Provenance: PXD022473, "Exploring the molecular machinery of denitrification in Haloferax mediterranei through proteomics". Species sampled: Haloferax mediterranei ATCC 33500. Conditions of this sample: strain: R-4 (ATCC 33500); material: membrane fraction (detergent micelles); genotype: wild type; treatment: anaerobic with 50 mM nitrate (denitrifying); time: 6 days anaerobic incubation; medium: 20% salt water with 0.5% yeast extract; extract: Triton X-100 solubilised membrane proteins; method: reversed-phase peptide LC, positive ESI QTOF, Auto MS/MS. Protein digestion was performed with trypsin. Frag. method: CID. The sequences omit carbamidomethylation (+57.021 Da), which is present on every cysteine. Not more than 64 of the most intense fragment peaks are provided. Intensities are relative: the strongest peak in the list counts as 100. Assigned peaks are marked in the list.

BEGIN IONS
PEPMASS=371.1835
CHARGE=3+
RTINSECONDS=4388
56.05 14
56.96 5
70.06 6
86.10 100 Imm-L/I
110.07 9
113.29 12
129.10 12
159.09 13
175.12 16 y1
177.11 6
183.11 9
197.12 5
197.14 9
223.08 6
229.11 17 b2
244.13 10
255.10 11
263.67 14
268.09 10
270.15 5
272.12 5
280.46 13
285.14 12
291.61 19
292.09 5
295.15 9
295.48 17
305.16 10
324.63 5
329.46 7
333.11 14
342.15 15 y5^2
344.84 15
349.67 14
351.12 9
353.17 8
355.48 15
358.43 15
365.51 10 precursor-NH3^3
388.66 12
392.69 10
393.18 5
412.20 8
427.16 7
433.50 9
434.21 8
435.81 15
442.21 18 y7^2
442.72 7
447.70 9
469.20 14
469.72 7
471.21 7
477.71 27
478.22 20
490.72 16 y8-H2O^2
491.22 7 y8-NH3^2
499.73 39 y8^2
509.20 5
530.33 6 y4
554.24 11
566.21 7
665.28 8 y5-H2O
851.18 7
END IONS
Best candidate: LDVTDILER and a calcium ion in place of two protons (+37.947 Da), position not fixed by the fragments [90%]
Source protein: Small ribosomal subunit protein uS4 (rpsD, I3R8A8)
Organism: Haloferax mediterranei
Measured neutral mass: 1110.529 Da